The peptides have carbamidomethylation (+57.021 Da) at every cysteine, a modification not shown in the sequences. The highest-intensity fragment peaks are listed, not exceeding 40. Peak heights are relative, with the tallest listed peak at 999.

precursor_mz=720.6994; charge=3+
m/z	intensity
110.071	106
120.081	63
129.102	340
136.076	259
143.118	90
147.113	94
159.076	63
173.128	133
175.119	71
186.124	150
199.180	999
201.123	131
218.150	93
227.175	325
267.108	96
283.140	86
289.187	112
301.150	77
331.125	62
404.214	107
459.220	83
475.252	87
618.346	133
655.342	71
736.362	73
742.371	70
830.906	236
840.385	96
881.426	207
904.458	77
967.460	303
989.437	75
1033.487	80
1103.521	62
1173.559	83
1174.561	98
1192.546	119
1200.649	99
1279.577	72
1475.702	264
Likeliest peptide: LISADGKPVSPTEENFAN[+0.9840]AAK
Certainty: confident
Mods: deamidation on N18; Elemental formula: C94H150N24O34; Calculated mass: 2159.0746 Da; Matched intensity: 65%; Bonds covered: 11 of 20; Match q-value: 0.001; Observed mass: 2159.076 Da; Order not shown by the fragments: S3-D5, G6-K7, P8-V9, P11-E14, N15-F16
Peak identities: 199.18 -> a2; 129.10 -> y1-H2O; 227.18 -> b2; 967.46 -> y19 2+; 1475.70 -> y14; 830.91 -> y16 2+; 186.12 -> internal-GK; 201.12 -> y2-NH3; 1192.55 -> y11; 289.19 -> y3; 404.21 -> y4; 147.11 -> y1; 218.15 -> y2; 475.25 -> y5; 301.15 -> internal-DGK; 736.36 -> y7; 1279.58 -> y12; 120.08 -> imm(F); 159.08 -> internal-SA; 331.13 -> internal-SADG

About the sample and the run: enzyme=trypsin. Instrument used: Orbitrap Exploris 480. Fragmentation used: HCD.